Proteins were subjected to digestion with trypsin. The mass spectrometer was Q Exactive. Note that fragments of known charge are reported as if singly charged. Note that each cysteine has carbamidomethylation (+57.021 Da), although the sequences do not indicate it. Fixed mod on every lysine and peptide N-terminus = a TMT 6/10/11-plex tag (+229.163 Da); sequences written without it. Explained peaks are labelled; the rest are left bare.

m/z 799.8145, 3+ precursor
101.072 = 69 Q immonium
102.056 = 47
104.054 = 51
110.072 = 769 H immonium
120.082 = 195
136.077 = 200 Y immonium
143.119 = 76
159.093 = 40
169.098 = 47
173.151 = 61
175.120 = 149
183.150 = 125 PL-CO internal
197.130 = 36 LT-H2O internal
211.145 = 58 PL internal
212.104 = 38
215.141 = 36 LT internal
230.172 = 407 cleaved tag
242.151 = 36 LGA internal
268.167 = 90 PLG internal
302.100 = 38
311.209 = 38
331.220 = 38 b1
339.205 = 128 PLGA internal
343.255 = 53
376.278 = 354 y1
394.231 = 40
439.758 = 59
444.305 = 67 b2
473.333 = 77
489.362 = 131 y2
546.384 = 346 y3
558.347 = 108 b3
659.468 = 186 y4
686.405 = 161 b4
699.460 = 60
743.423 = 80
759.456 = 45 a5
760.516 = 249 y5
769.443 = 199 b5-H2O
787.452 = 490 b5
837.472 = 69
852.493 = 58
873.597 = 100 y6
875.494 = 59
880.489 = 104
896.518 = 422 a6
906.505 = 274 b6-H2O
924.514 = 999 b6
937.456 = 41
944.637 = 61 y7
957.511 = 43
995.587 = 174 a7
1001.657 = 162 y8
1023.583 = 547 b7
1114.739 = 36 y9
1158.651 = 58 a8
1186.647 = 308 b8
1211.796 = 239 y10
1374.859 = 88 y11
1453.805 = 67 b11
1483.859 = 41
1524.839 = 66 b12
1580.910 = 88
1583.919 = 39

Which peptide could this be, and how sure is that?
TLNQTHVYPLGALTLGLK [firm]

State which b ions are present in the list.
b1, b2, b3, b4, b5, b6, b7, b8, b11 and b12.

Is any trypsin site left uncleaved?
None.